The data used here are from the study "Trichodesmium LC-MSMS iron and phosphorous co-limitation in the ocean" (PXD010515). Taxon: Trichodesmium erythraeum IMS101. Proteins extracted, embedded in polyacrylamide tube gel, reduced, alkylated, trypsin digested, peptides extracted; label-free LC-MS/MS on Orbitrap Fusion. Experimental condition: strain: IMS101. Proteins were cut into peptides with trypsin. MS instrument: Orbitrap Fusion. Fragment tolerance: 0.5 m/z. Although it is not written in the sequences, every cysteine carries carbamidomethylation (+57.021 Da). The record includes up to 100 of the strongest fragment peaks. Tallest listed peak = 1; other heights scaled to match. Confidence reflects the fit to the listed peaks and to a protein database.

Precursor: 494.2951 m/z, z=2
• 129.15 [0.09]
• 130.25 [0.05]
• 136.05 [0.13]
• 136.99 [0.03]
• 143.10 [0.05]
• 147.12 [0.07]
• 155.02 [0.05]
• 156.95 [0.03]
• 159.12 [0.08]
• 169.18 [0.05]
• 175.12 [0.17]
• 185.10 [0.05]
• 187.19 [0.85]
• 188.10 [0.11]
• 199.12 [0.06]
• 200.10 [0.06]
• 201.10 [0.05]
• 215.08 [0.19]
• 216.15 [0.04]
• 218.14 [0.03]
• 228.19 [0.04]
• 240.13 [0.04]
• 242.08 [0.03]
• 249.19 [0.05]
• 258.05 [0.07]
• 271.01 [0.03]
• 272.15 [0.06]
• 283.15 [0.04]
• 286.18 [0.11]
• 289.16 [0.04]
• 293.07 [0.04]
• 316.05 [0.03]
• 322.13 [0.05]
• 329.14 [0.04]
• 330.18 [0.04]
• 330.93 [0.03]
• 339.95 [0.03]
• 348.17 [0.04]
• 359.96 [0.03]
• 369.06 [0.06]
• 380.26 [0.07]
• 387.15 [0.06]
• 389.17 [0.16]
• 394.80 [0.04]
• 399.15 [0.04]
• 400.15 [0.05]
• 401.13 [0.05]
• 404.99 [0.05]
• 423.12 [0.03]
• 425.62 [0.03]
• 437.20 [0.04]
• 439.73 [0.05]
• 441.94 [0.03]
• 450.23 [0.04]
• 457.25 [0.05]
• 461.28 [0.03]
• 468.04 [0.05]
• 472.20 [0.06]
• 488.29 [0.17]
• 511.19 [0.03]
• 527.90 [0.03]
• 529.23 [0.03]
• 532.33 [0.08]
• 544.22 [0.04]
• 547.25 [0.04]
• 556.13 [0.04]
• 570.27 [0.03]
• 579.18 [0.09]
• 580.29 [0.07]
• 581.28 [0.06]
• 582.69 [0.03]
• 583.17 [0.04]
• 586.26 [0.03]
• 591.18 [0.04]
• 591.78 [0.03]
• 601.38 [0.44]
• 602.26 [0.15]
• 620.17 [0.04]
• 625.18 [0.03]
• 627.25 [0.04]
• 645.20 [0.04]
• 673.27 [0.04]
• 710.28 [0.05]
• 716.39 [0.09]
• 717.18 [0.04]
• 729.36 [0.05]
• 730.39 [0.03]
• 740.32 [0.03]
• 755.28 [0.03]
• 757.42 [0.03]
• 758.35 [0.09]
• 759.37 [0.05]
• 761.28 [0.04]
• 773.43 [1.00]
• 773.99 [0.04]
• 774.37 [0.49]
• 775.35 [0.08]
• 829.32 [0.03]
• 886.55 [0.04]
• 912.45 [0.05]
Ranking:
  TLGDLVTLR	99%
Modifications: none
Chemical formula: C43H78N12O14
Error: -0.4 ppm
Intensity explained: 42%
Bonds covered: 7 of 8
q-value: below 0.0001
Species: Trichodesmium erythraeum
Fragment annotation: 175.12 y1, 187.19 a2, 215.08 b2, 272.15 b3, 387.15 b4, 389.17 y3, 488.29 y4, 601.38 y5, 602.26 y5 iso1, 716.39 y6, 773.43 y7, 886.55 y8